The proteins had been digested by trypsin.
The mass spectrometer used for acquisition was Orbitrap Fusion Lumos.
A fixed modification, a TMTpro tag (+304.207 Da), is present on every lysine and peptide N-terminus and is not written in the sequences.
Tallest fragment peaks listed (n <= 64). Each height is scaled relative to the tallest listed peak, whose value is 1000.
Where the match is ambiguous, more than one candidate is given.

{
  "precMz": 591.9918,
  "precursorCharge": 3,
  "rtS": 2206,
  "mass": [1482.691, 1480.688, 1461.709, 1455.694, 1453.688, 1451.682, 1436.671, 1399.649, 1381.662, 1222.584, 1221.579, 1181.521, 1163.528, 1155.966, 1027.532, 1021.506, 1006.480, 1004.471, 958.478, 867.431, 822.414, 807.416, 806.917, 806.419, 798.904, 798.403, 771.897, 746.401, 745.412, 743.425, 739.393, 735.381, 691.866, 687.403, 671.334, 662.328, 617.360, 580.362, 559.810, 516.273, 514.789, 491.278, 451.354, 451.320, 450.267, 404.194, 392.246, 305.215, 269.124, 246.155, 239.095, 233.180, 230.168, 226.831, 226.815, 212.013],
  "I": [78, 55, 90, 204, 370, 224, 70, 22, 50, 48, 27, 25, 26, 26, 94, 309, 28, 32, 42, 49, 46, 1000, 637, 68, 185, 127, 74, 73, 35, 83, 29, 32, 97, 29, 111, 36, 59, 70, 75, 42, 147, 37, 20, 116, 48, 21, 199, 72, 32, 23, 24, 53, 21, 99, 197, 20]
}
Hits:
#1 SPQEERYEK (prob. 99%)
Elemental formula: C65[13C]14H126N16[15N]4O25 | Share of listed intensity explained: 18% | Backbone bonds with an ion: 7 of 8 | Precursor neutral mass: 1772.954 Da | Cleavage: one end was not made by the enzyme | Order not fixed by the main ion series: P2-Q3
Assigned peaks:
m/z 451.320: y1
m/z 580.362: y2
m/z 743.425: y3
m/z 450.267: y4 2+
m/z 514.789: y5 2+
m/z 691.866: y8 2+
m/z 392.246: b1
m/z 617.360: b3
m/z 746.401: b4
m/z 516.273: b6 2+
m/z 662.328: b8 2+
m/z 305.215: cleaved tag